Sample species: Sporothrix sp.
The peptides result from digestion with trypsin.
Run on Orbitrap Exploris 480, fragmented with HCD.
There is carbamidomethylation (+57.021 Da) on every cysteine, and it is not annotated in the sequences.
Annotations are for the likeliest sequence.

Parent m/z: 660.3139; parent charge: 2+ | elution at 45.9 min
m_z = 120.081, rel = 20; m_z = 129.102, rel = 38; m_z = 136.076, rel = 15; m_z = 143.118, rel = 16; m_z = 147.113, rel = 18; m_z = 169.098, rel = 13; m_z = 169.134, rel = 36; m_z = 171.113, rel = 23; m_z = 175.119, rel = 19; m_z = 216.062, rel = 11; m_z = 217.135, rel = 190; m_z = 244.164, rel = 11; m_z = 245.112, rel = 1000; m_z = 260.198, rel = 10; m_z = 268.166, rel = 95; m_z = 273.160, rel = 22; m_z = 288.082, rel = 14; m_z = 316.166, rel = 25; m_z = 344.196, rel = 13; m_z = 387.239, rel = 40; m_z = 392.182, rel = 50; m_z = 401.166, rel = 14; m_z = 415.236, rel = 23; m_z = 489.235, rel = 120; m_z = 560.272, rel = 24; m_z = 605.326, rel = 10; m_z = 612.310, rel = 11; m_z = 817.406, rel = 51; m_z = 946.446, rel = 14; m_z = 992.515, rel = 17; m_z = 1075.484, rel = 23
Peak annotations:
- 175.119: y1+
- 605.326: y5+
- 817.406: y7+
- 946.446: y8+
- 1075.484: y9+
- 217.135: a2+
Proposed sequence: LMEEPDELSTR (prob. 0.99)
Mods: none
Molecular formula: C54H90N14O22S
Mass error: +4.4 ppm
Share of listed intensity explained: 15%
Cleavages seen: 5 of 10
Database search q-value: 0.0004
Source protein: Coatomer subunit gamma (SEC21, A0ABP0DTC3)
Location: 553-563
Order not shown by the fragments: L1-M2, P5-D6, E7-T10